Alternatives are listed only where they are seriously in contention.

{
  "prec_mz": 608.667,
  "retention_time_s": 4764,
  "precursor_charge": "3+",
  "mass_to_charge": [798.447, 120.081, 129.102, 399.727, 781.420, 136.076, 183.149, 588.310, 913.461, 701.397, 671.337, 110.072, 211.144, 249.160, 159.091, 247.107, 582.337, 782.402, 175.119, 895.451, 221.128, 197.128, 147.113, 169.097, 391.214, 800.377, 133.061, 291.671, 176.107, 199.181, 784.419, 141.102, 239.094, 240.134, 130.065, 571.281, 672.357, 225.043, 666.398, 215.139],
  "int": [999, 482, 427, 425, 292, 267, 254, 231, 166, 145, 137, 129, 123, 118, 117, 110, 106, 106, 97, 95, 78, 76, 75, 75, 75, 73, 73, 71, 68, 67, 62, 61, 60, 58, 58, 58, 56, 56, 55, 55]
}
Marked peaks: 133.061 y_1 +N | 588.310 y_5 | 701.397 y_6 +I | 798.447 y_7 +P | 399.727 y_7++ | 671.337 b_6 | 800.377 b_7 +E | 913.461 b_8 +L | 571.281 y_5-NH3 | 781.420 y_7-NH3 | 391.214 y_7-NH3++ | 895.451 b_8-H2O | 215.139 a_2 | 183.149 LP-CO internal | 211.144 LP internal | 666.398 PILRGE internal
Proposed sequence: ELKENGELLPILRGEN, 90%
Modifications: none
Molecular formula: C79H134N22O27
Calculated mass: 1822.9789 Da
Share of listed intensity explained: 53%
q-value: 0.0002
Protein: Glutaredoxin-3 (GLRX3, O76003)
Residues: 320-335
Organism: Homo sapiens
Observed mass: 1822.979 Da

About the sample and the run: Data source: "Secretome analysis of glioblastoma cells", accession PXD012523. Species: Homo sapiens. Digestion: trypsin. Instrument used: Q Exactive. Fragmentation used: HCD.